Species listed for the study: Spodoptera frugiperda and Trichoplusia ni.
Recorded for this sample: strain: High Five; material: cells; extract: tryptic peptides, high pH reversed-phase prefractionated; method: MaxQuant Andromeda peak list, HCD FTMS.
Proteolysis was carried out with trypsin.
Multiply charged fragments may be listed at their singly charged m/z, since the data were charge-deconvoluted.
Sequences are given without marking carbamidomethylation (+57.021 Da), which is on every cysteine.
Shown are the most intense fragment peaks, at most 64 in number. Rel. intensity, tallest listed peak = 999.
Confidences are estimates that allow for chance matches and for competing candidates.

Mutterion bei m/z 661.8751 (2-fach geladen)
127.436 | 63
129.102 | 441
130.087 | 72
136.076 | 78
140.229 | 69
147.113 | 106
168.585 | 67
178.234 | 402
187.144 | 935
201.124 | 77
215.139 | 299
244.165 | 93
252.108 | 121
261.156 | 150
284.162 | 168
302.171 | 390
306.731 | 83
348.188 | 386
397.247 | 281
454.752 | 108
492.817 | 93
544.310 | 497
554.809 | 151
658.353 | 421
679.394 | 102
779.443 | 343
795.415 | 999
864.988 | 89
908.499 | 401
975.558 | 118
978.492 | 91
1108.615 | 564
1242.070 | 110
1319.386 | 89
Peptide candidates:
1) TLSLLHNPVSNK (99%)
PTMs: none
Theoretical neutral mass: 1321.7354 Da
Cleavages seen: 9 of 11
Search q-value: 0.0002
Protein: Probable U2 small nuclear ribonucleoprotein A' (LOC113495002, A0A7E5VM37)
Interpreted peaks: {"y1-H2O": 129.102, "y1-NH3": 130.087, "y1": 147.113, "a2": 187.144, "LS internal": 201.124, "b2": 215.139, "HN internal": 252.108, "y2": 261.156, "b3-H2O": 284.162, "b3": 302.171, "y3": 348.188, "b4-H2O": 397.247, "y8^2+": 454.752, "y5": 544.310, "y10^2+": 554.809, "y6": 658.353, "b7": 779.443, "y7": 795.415, "y8": 908.499, "b9": 975.558, "y10": 1108.615}